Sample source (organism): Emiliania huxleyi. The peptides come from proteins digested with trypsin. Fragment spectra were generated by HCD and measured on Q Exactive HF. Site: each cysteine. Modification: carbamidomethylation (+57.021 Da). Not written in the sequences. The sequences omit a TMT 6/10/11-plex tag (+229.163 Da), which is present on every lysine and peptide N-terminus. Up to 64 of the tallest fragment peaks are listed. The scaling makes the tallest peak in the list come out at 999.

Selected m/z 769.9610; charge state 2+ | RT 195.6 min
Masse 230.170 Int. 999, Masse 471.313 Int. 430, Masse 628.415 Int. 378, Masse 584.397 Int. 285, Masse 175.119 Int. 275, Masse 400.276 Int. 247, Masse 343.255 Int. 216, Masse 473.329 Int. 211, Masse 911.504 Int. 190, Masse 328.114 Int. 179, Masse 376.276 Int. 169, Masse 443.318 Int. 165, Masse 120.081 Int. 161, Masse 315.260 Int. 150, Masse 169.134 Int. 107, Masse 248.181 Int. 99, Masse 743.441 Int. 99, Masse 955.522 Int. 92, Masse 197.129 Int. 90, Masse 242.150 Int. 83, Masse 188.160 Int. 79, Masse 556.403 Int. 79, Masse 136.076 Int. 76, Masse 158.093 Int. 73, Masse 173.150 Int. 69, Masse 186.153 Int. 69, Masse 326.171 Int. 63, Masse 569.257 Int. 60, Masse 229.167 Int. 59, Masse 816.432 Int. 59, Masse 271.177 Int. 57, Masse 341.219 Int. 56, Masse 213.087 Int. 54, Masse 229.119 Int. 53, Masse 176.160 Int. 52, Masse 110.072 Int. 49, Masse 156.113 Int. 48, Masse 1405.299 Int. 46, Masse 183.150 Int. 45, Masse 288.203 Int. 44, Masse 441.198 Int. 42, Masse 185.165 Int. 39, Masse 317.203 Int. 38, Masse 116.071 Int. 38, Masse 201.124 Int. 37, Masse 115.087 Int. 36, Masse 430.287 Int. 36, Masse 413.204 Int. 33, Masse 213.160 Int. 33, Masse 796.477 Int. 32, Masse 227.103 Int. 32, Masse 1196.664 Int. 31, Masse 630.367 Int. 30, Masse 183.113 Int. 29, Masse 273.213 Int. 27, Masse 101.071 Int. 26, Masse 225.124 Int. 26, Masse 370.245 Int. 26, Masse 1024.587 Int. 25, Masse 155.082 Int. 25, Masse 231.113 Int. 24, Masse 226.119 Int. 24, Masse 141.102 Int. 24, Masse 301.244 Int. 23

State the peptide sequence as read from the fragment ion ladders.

The neutral mass is 1537.907 Da for the 2+ precursor at m/z 769.9610.

For the y series, read from the C-terminus and start from water plus a proton (19.018):
y1 175.119: +156.101 = R
y2 288.203: +113.084 = L/I
y? 628.415: +340.212 = a gap, not read here
y? 743.441: +115.026 = D
y? 955.522: +212.081 = a gap (could be D + P, in either order)
y? 1196.664: +241.142 = a gap (could be L/I + Q, in either order)
From the last y ion to the whole peptide (MH+): 342.25 = L/I with the terminal +229.16

b series (read from the N-terminus; start 1.007, a proton):
b1 343.255: +342.248 = L/I with the terminal +229.16
b2 400.276: +57.021 = G
b3 471.313: +71.037 = A
b4 584.397: +113.084 = L/I
b6 796.477: +212.080 = a gap (could be D + P, in either order)
b7 911.504: +115.027 = D
b8 1024.587: +113.083 = L/I

Across the two ladders, b 1024.587 to the complement of y 288.203: 227.13 = a gap (could be A + R, or L/I + N, or Q + V, in either order)

That gives LGAL[212.080]DL[227.13]LR; these steps do not settle the rest. Leu and Ile weigh the same, so both are written L.

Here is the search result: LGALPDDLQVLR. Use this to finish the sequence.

212.080: PD, 212.080 by calculation
227.13: QV, 227.127 by calculation
The whole peptide comes to 1537.903 Da, against 1537.907 measured.

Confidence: very high, 99%
Ions assigned: 101.071 = immonium Q; 158.093 = y(1)-NH3; 175.119 = y(1); 185.165 = int(VL-CO); 201.124 = int(DL-CO); 213.087 = int(PD); 213.160 = int(VL); 229.119 = int(DL); 230.170 = tag ion; 242.150 = int(LQ); 271.177 = y(2)-NH3; 288.203 = y(2); 315.260 = a(1); 326.171 = int(LPD); 328.114 = int(PDD); 341.219 = int(LQV); 343.255 = b(1); 370.245 = y(3)-NH3; 400.276 = b(2); 441.198 = int(LPDD); 443.318 = a(3); 471.313 = b(3); 556.403 = a(4); 569.257 = int(PDDLQ); 584.397 = b(4); 628.415 = y(5); 743.441 = y(6); 796.477 = b(6); 911.504 = b(7); 955.522 = y(8); 1024.587 = b(8); 1196.664 = y(11)